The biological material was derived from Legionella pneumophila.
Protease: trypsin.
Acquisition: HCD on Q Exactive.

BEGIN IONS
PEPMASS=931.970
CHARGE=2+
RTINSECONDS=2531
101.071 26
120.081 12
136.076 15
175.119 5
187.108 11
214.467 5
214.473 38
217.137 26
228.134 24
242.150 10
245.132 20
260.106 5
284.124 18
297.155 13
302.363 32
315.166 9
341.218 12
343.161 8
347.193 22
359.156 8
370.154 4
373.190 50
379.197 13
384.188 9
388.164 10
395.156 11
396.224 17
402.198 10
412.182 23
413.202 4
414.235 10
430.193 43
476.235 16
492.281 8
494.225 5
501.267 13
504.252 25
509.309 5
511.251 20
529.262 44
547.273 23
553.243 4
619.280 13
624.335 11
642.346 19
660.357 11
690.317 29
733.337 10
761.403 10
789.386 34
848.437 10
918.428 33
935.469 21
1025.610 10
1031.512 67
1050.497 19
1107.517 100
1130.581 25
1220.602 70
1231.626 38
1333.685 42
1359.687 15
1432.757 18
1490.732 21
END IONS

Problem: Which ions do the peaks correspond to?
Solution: 175.119 [y(1)] | 504.252 [y(5)] | 619.280 [y(6)] | 690.317 [y(7)] | 789.386 [y(8)] | 918.428 [y(9)] | 1031.512 [y(10)] | 1130.581 [y(11)] | 1231.626 [y(12)] | 1490.732 [y(14)] | 245.132 [b(2)] | 373.190 [b(3)] | 733.337 [b(6)] | 217.137 [a(2)] | 388.164 [int(QMQ)] | 101.071 [Imm-Q]

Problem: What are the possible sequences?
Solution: MIQMQTVLEVADNSGAR, fairly high